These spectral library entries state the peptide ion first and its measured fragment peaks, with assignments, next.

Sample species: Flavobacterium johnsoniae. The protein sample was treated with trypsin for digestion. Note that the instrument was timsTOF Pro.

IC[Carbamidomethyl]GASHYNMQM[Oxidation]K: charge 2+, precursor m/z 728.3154
274.1180 1 b2
294.1480 4 y2
331.1400 5 b3
341.1810 2
435.1230 2
470.1870 1
489.2240 3
496.7280 1
515.3310 1
524.7410 1
526.7240 1
543.2410 1
563.7330 1
581.2470 1
598.2720 1 a6
603.2980 2
611.2700 3
615.2870 2
620.2820 1
626.2710 3 b6
631.2600 1
637.2880 1
642.8160 1
650.2480 1
660.2430 1
663.7750 4
667.2760 1
672.7620 1
675.8070 2
712.3100 1
721.3100 1
730.3150 6
789.3370 1 b7
825.3370 1
830.3550 3 y6
903.4110 1 y7-64
921.3420 1
967.4240 3 y7
970.3580 1
1034.4120 2 b9
1036.3910 1
1054.4370 3 y8
1095.4540 1
1182.5100 12 y10
1184.4980 3
1196.5740 7
1260.5100 4
1278.5341 7 y11-64
1342.5300 11 y11
1366.6750 5
1374.5959 3
1391.6130 34
1438.6000 6
1455.6169 100 prec
Confidence in the match: secure

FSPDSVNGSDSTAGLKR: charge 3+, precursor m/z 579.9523
285.6300 1
399.2120 1
456.2960 1 y4-17
471.6880 1
473.3220 5 y4
495.9250 1
496.2480 6
496.7700 1
513.2370 2
530.9330 5 y16^3
544.3550 4 y5
545.2760 1
559.6350 1
565.6520 1
573.9460 2 prec-18^3
645.4100 2 y6
684.2650 3
732.4370 6 y7
752.8780 3
772.3120 1
802.3720 1
847.4690 1 y8
848.4570 1
859.3400 2
991.5190 4 y10
1006.1660 2
1088.5310 1 y11-17
1105.5460 19 y11
1270.8149 1
1291.6541 14 y13
1293.6541 2
1406.6820 11 y14
1416.6801 2
1467.7321 3
1486.7220 5 y15-17
1503.7450 100 y15
Confidence in the match: secure

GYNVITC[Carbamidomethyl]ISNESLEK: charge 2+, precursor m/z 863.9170
214.1190 16
278.1080 7
335.1360 41 b3
343.1610 90
372.2240 9
406.2100 22 a4
408.1590 12
434.2060 47 b4
476.2730 11 y4
487.2520 21
490.2290 60
491.2200 10
502.2650 14
506.2280 11
519.2950 8 a5
530.2550 8 b5-17
535.2310 11
545.2740 13
547.2890 31 b5
553.2330 8
584.2710 10
593.2730 7
601.2940 47
604.2470 8
619.2550 9
621.2740 35
631.3120 7 b6-17
637.2680 8
648.3340 12 b6
651.2890 9
678.2890 11
704.3170 24
709.3940 9
719.3550 14 y6
722.3190 25
739.3260 10
750.3520 9
764.3560 100
773.3370 8
806.3890 42 y7
808.3860 21
832.3570 9
833.3700 15
850.3860 15
877.4400 70
919.4710 22 y8
963.4670 25
987.4670 8
1005.5050 66
1079.5050 33 y9
1089.5140 10
1106.5480 95
1180.5560 65 y10
1237.5950 54
1293.6320 48 y11
1384.6570 50
1392.7061 11 y12
1495.6670 19
1513.7061 20
1595.7490 14
1605.7380 17
1622.7480 11
1708.8060 42
1726.8250 36 prec
Confidence in the match: secure